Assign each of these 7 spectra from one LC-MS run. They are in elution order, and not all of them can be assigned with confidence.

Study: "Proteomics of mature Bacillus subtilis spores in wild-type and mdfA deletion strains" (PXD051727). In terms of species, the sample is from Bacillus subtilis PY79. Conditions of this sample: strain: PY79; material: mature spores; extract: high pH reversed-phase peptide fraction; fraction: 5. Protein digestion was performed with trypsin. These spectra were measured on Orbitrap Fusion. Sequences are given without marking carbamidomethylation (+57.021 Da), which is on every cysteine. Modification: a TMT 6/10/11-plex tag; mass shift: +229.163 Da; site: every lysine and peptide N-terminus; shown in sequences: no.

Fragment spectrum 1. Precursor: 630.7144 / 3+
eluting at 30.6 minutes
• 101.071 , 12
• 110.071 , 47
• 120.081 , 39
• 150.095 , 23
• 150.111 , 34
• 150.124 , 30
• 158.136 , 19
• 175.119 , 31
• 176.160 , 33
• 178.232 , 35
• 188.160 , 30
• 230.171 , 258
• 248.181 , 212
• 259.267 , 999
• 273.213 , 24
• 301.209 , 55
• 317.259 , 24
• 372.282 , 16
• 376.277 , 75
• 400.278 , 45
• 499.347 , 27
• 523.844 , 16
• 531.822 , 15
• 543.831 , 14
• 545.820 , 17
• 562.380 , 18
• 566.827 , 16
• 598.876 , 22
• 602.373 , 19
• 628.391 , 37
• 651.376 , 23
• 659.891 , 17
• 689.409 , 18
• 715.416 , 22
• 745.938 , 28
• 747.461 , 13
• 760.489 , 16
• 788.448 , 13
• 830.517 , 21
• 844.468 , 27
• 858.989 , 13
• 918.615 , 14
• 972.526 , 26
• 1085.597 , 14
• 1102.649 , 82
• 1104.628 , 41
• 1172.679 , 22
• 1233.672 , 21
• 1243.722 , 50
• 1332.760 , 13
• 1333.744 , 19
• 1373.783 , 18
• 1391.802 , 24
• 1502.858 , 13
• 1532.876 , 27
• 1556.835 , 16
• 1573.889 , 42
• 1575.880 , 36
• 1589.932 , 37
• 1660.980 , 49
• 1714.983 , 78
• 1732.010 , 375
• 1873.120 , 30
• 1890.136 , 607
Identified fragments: 376.277: y_1, 918.615: y_4, 523.844: y_5^2, 1391.802: y_8, 745.938: y_9^2, 1589.932: y_10, 301.209: b_1, 400.278: b_2, 499.347: b_3, 628.391: b_4, 715.416: b_5, 844.468: b_6, 972.526: b_7, 1373.783: y_8-H2O, 273.213: a_1, 372.282: a_2, 1890.136: parent, 101.071: imm Q, 230.171: intact tag
Possible identities:
1) AVVESEQANKK | 90%
Molecular formula: C74[13C]12H147N18[15N]3O25 | Precursor error: +1.2 ppm | Explained intensity: 33% | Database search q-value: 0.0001 | Residues whose order the peaks leave open: A8-K10

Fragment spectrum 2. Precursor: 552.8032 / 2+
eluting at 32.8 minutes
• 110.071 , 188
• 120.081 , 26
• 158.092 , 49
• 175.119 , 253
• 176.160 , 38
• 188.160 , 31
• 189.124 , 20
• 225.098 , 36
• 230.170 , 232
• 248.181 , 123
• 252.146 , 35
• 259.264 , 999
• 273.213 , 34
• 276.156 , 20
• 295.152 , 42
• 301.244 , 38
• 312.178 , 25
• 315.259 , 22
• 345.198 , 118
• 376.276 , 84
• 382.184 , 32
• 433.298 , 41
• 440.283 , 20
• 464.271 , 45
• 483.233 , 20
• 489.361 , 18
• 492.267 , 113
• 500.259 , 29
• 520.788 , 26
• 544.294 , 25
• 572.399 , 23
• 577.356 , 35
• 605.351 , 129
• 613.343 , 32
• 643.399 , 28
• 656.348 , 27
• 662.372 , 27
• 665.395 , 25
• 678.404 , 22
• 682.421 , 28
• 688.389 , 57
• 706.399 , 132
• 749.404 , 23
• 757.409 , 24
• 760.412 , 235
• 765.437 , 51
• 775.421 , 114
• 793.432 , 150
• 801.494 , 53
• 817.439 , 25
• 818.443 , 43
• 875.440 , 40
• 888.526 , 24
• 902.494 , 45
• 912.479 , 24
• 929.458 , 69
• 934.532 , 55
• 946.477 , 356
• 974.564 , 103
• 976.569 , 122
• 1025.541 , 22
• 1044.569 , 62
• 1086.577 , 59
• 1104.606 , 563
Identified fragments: 175.119: y_1, 312.178: y_2, 500.259: y_4, 613.343: y_5, 760.412: y_6, 345.198: b_1, 492.267: b_2, 605.351: b_3, 706.399: b_4, 793.432: b_5, 158.092: y_1-NH3, 295.152: y_2-NH3, 382.184: y_3-NH3, 483.233: y_4-NH3, 688.389: b_4-H2O, 775.421: b_5-H2O, 912.479: b_6-H2O, 464.271: a_2, 577.356: a_3, 678.404: a_4, 765.437: a_5, 544.294: parent-NH3^2, 1104.606: parent, 110.071: imm H, 120.081: imm F, 230.170: intact tag
Possible identities:
1) DFLTSHR | 99%
Molecular formula: C46[13C]4H78N13[15N]O14 | Precursor error: -0.7 ppm | Explained intensity: 49% | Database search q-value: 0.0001 | Residues whose order the peaks leave open: none

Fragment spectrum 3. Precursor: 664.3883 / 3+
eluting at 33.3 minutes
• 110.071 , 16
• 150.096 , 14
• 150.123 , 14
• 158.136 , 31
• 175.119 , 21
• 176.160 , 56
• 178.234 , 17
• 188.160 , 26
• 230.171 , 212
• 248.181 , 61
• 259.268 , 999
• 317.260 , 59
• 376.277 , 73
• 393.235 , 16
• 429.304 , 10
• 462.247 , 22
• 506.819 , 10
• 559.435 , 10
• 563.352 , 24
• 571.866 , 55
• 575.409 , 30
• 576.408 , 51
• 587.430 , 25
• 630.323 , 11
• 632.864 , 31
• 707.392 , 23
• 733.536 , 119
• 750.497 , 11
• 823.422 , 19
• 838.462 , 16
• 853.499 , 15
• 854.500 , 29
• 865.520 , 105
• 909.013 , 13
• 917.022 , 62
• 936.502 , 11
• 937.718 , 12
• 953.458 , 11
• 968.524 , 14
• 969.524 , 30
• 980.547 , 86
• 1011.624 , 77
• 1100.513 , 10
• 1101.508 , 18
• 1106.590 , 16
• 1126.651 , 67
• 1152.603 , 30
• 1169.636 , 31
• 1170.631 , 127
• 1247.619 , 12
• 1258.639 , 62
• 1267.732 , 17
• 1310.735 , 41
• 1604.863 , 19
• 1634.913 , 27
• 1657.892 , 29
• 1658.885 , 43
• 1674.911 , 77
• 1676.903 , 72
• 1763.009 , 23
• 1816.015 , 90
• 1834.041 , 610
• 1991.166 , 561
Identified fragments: 376.277: y_1, 733.536: y_2, 1011.624: y_4, 1126.651: y_5, 587.430: b_1, 750.497: b_2, 865.520: b_3, 980.547: b_4, 1258.639: b_6, 559.435: a_1, 1991.166: parent, 230.171: intact tag
Possible identities:
1) KYDDYDKK | 90%
Molecular formula: C80[13C]16H151N15[15N]4O25 | Precursor error: -5.8 ppm | Explained intensity: 31% | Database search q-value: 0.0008 | Residues whose order the peaks leave open: Y5-D6

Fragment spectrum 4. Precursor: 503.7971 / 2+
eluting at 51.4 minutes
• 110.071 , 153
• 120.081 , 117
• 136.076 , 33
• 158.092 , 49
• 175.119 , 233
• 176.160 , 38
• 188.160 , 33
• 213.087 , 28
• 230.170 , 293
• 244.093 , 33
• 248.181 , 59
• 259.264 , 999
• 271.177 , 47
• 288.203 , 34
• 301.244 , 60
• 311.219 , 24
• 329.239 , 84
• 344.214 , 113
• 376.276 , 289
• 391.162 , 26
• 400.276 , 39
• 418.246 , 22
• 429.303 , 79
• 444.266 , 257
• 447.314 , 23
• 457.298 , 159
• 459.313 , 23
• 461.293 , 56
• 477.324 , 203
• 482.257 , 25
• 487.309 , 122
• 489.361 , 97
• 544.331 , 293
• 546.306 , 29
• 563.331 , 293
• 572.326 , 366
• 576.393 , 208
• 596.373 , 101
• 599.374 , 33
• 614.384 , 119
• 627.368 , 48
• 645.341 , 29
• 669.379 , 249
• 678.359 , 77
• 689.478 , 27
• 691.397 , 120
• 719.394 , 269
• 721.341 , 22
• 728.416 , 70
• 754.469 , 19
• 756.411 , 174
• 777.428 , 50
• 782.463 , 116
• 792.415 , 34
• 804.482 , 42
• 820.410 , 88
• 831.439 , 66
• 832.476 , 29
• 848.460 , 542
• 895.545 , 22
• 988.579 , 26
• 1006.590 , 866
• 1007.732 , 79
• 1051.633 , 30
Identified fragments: 175.119: y_1, 288.203: y_2, 678.359: y_6, 329.239: b_1, 400.276: b_2, 719.394: b_5, 832.476: b_6, 158.092: y_1-NH3, 271.177: y_2-NH3, 301.244: a_1, 691.397: a_5, 804.482: a_6, 1006.590: parent, 230.170: intact tag
Possible identities:
1) VATM[+15.9949]ALR | 90%
Molecular formula: C40[13C]4H80N11[15N]O12S | Precursor error: -4.7 ppm | Explained intensity: 27% | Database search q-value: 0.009 | Residues whose order the peaks leave open: T3-A5

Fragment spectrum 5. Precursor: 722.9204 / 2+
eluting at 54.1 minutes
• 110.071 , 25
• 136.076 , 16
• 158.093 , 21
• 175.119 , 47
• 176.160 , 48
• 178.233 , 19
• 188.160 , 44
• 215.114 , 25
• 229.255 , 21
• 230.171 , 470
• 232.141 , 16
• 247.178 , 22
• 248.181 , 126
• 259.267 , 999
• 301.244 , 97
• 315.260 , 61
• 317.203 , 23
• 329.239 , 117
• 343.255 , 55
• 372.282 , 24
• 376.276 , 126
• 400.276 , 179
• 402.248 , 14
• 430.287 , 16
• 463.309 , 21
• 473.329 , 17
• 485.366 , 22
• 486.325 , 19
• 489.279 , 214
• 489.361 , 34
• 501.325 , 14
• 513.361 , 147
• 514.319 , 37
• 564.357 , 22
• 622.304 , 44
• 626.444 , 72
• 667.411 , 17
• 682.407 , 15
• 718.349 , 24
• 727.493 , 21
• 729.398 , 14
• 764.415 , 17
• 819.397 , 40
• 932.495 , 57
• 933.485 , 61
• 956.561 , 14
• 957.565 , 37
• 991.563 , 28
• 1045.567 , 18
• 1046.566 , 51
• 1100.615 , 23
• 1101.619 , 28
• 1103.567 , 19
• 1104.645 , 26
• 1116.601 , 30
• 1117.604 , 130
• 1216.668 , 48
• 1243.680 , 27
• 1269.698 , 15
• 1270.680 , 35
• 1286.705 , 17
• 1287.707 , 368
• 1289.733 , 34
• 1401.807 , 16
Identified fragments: 175.119: y_1, 232.141: y_2, 402.248: y_4, 489.279: y_5, 718.349: y_8, 819.397: y_9, 1045.567: y_11, 1116.601: y_12, 329.239: b_1, 400.276: b_2, 513.361: b_3, 626.444: b_4, 727.493: b_5, 956.561: b_8, 1100.615: b_10, 158.093: y_1-NH3, 215.114: y_2-NH3, 301.244: a_1, 372.282: a_2, 485.366: a_3, 230.171: intact tag, 1101.619: b_10 iso1
Possible identities:
1) VALITGGDSGIGR | 50%
2) VAIITGGDSGIGR | 50%
Likely co-fragmented peptide: IGNPASWDK (2+), giving 376.276: y_1, 514.319: b_3, 682.407: b_5, 764.415: y_4, 1103.567: y_8

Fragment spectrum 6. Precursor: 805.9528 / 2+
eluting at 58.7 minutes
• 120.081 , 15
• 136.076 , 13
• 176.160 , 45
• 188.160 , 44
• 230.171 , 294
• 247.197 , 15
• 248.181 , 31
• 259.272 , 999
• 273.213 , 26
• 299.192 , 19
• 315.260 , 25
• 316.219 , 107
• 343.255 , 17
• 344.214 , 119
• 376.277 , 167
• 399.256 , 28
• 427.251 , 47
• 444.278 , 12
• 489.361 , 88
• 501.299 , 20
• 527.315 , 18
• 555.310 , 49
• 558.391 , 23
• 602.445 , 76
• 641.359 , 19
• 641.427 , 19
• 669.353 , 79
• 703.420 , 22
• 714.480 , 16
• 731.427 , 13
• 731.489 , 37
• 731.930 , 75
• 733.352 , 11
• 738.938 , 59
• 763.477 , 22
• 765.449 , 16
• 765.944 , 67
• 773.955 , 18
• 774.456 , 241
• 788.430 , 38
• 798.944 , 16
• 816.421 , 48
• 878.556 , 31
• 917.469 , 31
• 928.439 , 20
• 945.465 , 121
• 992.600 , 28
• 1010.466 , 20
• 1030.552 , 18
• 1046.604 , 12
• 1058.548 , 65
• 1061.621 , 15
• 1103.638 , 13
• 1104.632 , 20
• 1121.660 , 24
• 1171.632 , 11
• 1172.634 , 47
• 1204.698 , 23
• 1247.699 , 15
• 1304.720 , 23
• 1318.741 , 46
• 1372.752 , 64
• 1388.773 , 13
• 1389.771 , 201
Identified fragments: 376.277: y_1, 489.361: y_2, 602.445: y_3, 731.489: y_4, 878.556: y_5, 992.600: y_6, 344.214: b_1, 733.352: b_4, 1103.638: y_7-NH3, 427.251: b_2-CH4SO, 555.310: b_3-CH4SO, 669.353: b_4-CH4SO, 816.421: b_5-CH4SO, 945.465: b_6-CH4SO, 1058.548: b_7-CH4SO, 1171.632: b_8-CH4SO, 316.219: a_1, 773.955: parent-CH4SO^2, 120.081: imm F, 230.171: intact tag
Possible identities:
1) NM[+15.9949]QNFELLK | 99%
Molecular formula: C66[13C]8H121N15[15N]2O20S | Precursor error: +0.4 ppm | Explained intensity: 36% | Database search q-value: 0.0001 | Residues whose order the peaks leave open: M2-Q3

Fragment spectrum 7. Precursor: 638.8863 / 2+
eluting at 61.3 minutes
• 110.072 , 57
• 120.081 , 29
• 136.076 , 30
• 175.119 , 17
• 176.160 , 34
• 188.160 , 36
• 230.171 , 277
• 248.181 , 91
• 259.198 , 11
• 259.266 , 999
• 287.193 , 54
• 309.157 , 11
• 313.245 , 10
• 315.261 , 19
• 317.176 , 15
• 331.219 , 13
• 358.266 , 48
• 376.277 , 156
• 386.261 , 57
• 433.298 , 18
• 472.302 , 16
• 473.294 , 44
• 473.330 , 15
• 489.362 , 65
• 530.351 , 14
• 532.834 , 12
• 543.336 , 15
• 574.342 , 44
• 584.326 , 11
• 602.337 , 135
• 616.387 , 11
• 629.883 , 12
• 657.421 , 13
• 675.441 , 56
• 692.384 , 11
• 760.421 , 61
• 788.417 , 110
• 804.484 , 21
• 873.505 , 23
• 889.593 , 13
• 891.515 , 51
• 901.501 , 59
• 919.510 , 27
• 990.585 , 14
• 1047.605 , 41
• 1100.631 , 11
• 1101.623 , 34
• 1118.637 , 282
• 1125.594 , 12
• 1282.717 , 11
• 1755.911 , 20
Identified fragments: 376.277: y_1, 489.362: y_2, 675.441: y_3, 804.484: y_4, 891.515: y_5, 990.585: y_6, 287.193: b_1, 386.261: b_2, 473.294: b_3, 602.337: b_4, 788.417: b_5, 901.501: b_6, 873.505: y_5-H2O, 584.326: b_4-H2O, 259.198: a_1, 358.266: a_2, 574.342: a_4, 760.421: a_5, 629.883: parent-H2O^2, 230.171: intact tag
Possible identities:
1) GVSEWLK | 99%
Molecular formula: C54[13C]8H99N11[15N]2O15 | Precursor error: -1.0 ppm | Explained intensity: 40% | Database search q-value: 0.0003 | Residues whose order the peaks leave open: none